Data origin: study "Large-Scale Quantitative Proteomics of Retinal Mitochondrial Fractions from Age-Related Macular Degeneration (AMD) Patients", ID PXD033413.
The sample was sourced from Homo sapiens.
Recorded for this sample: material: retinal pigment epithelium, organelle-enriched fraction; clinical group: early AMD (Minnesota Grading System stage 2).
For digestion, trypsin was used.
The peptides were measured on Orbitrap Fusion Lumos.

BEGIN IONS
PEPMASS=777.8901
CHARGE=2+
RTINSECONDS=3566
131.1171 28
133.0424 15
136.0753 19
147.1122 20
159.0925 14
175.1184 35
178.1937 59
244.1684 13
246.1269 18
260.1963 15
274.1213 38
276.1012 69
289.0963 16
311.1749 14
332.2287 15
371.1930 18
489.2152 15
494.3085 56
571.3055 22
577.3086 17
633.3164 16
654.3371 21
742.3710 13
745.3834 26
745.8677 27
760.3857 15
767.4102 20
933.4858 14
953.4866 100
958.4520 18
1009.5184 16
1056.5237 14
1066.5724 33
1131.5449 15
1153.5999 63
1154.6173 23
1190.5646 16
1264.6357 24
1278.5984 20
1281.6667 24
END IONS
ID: LC[Carbamidomethyl]QSLGELC[Carbamidomethyl]PHLK
Reliability: 0.99
Other possibilities: none close
Chemical formula: C66H111N19O20S2 | Monoisotopic mass: 1553.7694 Da | Mass error: -2.4 ppm | Bond coverage: 8 of 12 | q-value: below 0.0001 | Protein match: Conserved oligomeric Golgi complex subunit 1 (COG1, Q8WTW3) | Protein positions: 617-629 | Protein's organism: Homo sapiens | Precursor neutral mass: 1553.766 Da
Annotation:
  147.1122 y1 +K
  260.1963 y2 +L
  494.3085 y4 +PH
  654.3371 y5 +C[Carbamidomethyl]
  953.4866 y8 +GEL
  1066.5724 y9 +L
  1153.5999 y10 +S
  577.3086 y10^2
  1281.6667 y11 +Q
  274.1213 b2 +LC[Carbamidomethyl]
  489.2152 b4 +QS
  1264.6357 y11-NH3
  246.1269 a2
  289.0963 internal C[Carbamidomethyl]Q
  133.0424 imm(C(cam))